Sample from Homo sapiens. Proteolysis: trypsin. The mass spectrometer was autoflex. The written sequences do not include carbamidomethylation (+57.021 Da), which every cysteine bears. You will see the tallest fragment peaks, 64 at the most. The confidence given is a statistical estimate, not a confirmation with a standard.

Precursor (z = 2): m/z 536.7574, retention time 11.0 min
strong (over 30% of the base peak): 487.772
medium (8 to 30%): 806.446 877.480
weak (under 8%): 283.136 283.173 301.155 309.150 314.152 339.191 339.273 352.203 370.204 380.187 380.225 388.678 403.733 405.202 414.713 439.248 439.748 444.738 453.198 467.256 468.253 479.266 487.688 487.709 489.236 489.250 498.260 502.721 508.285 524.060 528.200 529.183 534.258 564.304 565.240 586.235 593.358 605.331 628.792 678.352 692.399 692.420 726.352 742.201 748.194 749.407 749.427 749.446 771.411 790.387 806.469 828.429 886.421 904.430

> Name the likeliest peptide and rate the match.
PAGGPKPPS[Phospho]GK, 99%

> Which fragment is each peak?
565.240 = y(5)+, 790.387 = y(7)+, 904.430 = y(9)+, 283.136 = b(4)+, 380.187 = b(5)+, 508.285 = b(6)+, 605.331 = b(7)+, 370.204 = y(4)-H3PO4+, 467.256 = y(5)-H3PO4+, 692.399 = y(7)-H3PO4+, 749.427 = y(8)-H3PO4+, 806.446 = y(9)-H3PO4+, 886.421 = y(9)-H2O+, 403.733 = y(9)-H3PO4++, 877.480 = y(10)-H3PO4+, 439.248 = y(10)-H3PO4++, 771.411 = b(9)-H3PO4+, 828.429 = b(10)-H3PO4+, 414.713 = b(10)-H3PO4++, 487.772 = parent-H3PO4++, 283.173 = int. GPK, 380.225 = int. GPKP

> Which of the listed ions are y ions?
y5, y7 and y9.

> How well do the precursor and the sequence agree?
The expected m/z is 536.7630, making the error -10.4 ppm.

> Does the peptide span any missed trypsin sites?
None were missed.

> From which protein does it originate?
T-complex protein 1 subunit theta (CCT8, P50990), residues 529 to 539.